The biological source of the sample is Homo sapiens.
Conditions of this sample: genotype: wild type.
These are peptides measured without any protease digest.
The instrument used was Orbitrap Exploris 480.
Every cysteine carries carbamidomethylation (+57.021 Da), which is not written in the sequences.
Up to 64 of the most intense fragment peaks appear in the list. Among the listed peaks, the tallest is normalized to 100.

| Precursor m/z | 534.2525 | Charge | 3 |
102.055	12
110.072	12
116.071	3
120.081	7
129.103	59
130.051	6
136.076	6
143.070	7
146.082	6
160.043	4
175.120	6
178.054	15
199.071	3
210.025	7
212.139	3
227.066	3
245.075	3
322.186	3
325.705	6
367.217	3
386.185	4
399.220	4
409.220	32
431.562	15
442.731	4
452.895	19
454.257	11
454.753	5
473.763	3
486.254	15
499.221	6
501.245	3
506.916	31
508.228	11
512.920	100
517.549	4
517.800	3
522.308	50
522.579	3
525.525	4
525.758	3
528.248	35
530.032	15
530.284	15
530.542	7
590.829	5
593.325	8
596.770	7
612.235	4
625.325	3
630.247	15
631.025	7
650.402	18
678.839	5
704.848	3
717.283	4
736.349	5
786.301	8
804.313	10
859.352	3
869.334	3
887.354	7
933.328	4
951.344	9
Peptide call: EDNRDSSM[Oxidation]KLSFR
Assignment confidence: 99%
Lower-ranked matches: none close
Modifications: oxidation on M8
Molecular formula: C64H105N21O25S
Theoretical neutral mass: 1599.7311 Da
Mass error: +2.8 ppm
Protein match: Chromogranin-A (CHGA, P10645)
Residues: 365-377
Neutral mass: 1599.736 Da
Ions assigned:
y1	175.120
y2	322.186
y3	409.220
y4	522.308
y5	650.402
y5^2	325.705
y6^2	399.220
y7^2	442.731
y8^2	486.254
y11^2	678.839
y11^3	452.895
y12^2	736.349
b2	245.075
b5	630.247
b6	717.283
b7	804.313
b8	951.344
b10^2	596.770
y8-CH4SO^2	454.257
b2-H2O	227.066
b5-H2O	612.235
b7-H2O	786.301
b8-CH4SO	887.354
b8-H2O	933.328
a1	102.055
parent-CH4SO^3	512.920
parent-H2O^3	528.248
imm. F	120.081